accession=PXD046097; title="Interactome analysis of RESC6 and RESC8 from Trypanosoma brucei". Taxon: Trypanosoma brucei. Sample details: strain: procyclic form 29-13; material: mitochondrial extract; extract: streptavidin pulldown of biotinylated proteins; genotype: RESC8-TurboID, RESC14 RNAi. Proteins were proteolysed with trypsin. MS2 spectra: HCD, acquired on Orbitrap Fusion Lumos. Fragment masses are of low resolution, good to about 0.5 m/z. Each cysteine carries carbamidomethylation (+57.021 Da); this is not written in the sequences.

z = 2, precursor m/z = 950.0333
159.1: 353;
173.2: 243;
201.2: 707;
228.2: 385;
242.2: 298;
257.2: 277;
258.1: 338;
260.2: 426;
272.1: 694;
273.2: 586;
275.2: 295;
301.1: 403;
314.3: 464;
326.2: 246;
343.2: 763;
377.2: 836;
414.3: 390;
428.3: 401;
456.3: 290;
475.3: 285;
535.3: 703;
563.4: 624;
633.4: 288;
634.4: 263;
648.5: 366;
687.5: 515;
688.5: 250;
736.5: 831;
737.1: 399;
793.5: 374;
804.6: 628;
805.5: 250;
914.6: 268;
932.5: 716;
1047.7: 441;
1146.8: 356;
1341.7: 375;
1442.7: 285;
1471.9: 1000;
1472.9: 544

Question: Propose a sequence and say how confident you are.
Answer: AELNPDLVDKGVSTSILK
Conf.: secure, 99%

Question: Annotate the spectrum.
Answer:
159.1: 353 [unknown];
173.2: 243 [a2];
201.2: 707 [b2];
228.2: 385 [unknown];
242.2: 298 [y2-H2O];
257.2: 277 [unknown];
258.1: 338 [unknown];
260.2: 426 [y2];
272.1: 694 [unknown];
273.2: 586 [unknown];
275.2: 295 [unknown];
301.1: 403 [unknown];
314.3: 464 [b3];
326.2: 246 [unknown];
343.2: 763 [unknown];
377.2: 836 [unknown];
414.3: 390 [unknown];
428.3: 401 [b4];
456.3: 290 [unknown];
475.3: 285 [unknown];
535.3: 703 [unknown];
563.4: 624 [unknown];
633.4: 288 [unknown];
634.4: 263 [unknown];
648.5: 366 [y6];
687.5: 515 [unknown];
688.5: 250 [unknown];
736.5: 831 [y14^2 or b7-NH3];
737.1: 399 [unknown];
793.5: 374 [y15^2];
804.6: 628 [y8];
805.5: 250 [y8+i];
914.6: 268 [y17^2 or y9-H2O];
932.5: 716 [y9];
1047.7: 441 [y10];
1146.8: 356 [y11];
1341.7: 375 [unknown];
1442.7: 285 [unknown];
1471.9: 1000 [y14];
1472.9: 544 [y14+i]

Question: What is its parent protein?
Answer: Dynein intermediate chain, putative (Tb11.02.2640, Q385R8), residues 108 to 125.

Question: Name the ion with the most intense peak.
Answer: Assignment for m/z 1471.9: y14, i.e. the last 14 residues (PDLVDKGVSTSILK), charge 1+.

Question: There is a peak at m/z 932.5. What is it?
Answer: Ion: y9. m/z: 932.5. Corresponds to the last 9 residues (KGVSTSILK), charge 1+.